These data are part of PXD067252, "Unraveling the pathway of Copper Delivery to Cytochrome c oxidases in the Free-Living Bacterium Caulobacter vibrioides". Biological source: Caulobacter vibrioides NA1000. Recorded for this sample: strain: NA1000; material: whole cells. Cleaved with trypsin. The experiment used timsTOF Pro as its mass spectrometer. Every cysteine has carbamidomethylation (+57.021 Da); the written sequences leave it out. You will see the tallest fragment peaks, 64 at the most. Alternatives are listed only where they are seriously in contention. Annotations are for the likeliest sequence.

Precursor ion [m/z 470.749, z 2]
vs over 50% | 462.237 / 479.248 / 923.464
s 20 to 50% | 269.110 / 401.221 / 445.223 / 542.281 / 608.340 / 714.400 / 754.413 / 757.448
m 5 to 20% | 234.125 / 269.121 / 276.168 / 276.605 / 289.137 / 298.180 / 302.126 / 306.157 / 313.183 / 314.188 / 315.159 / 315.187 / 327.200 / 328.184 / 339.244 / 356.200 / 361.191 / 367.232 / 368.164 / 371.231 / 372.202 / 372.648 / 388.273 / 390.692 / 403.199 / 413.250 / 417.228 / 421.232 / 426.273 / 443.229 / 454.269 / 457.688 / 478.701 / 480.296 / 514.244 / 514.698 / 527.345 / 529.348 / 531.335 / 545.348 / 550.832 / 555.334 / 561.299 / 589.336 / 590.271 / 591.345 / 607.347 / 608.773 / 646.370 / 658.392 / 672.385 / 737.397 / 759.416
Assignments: y2 +SY at 269.110 | y4 +PI at 479.248 | y5 +K at 607.347 | y6 +F at 754.413 | b5 at 672.385 | b6 +S at 759.416 | y5-H2O at 589.336 | b3-NH3 at 445.223 | b4-NH3 at 542.281 | b5-NH3(2+) at 328.184 | a2 at 306.157 | p-NH3(2+) at 462.237
ID: WFKPISY [very strong]
Calculated monoisotopic mass: 939.4854 Da; Bond coverage: 5 of 6; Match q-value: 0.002; Measured neutral mass: 939.483 Da; Specificity: one end was not made by the enzyme; Order taken from the database: P4-I5